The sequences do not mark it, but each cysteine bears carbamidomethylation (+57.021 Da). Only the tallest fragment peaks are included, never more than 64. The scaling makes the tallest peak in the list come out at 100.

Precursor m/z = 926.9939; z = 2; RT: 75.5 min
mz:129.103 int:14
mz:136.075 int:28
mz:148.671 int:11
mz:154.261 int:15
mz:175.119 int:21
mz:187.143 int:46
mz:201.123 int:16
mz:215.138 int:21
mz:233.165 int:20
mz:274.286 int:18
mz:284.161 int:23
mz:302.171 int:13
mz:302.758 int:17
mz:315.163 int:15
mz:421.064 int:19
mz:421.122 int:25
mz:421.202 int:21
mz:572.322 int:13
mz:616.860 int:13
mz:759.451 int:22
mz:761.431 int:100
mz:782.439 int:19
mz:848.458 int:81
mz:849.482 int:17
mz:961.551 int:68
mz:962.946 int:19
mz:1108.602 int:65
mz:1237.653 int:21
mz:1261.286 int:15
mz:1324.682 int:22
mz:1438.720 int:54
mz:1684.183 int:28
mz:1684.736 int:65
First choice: TLSLNSEFLSPFALSAR (prob. 0.99)
Formula: C84H133N21O26
Mass error: +0.1 ppm
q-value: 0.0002
From protein: Protein phosphatase (Dmel\CG12091, Q9W0E2)
Residues: 282-298
Species: Drosophila melanogaster
Precursor neutral mass: 1851.973 Da
Residues whose order the peaks leave open: T1-L2, P11-A16
Assignments:
mz:129.103 int:14 [none]
mz:136.075 int:28 [none]
mz:148.671 int:11 [none]
mz:154.261 int:15 [none]
mz:175.119 int:21 [y1]
mz:187.143 int:46 [a2]
mz:201.123 int:16 [int LS]
mz:215.138 int:21 [b2]
mz:233.165 int:20 [none]
mz:274.286 int:18 [none]
mz:284.161 int:23 [b3-H2O]
mz:302.171 int:13 [b3]
mz:302.758 int:17 [none]
mz:315.163 int:15 [int SLN]
mz:421.064 int:19 [none]
mz:421.122 int:25 [none]
mz:421.202 int:21 [none]
mz:572.322 int:13 [none]
mz:616.860 int:13 [none]
mz:759.451 int:22 [none]
mz:761.431 int:100 [y7]
mz:782.439 int:19 [none]
mz:848.458 int:81 [y8]
mz:849.482 int:17 [none]
mz:961.551 int:68 [y9]
mz:962.946 int:19 [none]
mz:1108.602 int:65 [y10]
mz:1237.653 int:21 [y11]
mz:1261.286 int:15 [none]
mz:1324.682 int:22 [y12]
mz:1438.720 int:54 [y13]
mz:1684.183 int:28 [none]
mz:1684.736 int:65 [none]

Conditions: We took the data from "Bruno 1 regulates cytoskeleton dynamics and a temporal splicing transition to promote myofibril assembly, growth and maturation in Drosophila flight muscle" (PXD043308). The sample was obtained from Drosophila melanogaster. Recorded for this sample: material: flight muscle. The protein sample was treated with trypsin for digestion. The instrument in this experiment was Q Exactive HF; ions were fragmented by HCD.